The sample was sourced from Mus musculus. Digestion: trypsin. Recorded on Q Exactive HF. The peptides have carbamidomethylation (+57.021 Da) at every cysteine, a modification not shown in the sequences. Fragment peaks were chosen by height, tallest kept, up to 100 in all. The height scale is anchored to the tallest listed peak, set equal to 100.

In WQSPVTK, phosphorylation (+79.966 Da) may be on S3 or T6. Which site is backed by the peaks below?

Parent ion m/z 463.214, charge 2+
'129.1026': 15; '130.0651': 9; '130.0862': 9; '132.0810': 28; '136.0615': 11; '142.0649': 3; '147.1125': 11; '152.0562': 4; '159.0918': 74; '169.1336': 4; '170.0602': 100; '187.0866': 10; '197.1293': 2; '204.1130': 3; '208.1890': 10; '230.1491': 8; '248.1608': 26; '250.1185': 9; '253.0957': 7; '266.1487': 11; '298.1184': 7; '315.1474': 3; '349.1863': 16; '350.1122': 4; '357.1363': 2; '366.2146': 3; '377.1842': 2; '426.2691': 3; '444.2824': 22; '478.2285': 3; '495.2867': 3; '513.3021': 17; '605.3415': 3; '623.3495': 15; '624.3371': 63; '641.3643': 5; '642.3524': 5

S3 is the site: WQS[+79.9663]PVTK. There is a fit between y2+ at 248.1608 and y4+ at 444.2824 and S3, and none between y2+ at 248.1608 and y4+ at 444.2824 and T6.

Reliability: 99%
Identified fragments: 147.1125: y1+, 248.1608: y2+, 444.2824: y4+, 315.1474: b2+, 129.1026: y1-H2O+, 130.0862: y1-NH3+, 230.1491: y2-H2O+, 426.2691: y4-H2O+, 513.3021: y5-H3PO4+, 641.3643: y6-H3PO4+, 298.1184: b2-NH3+, 159.0918: W immonium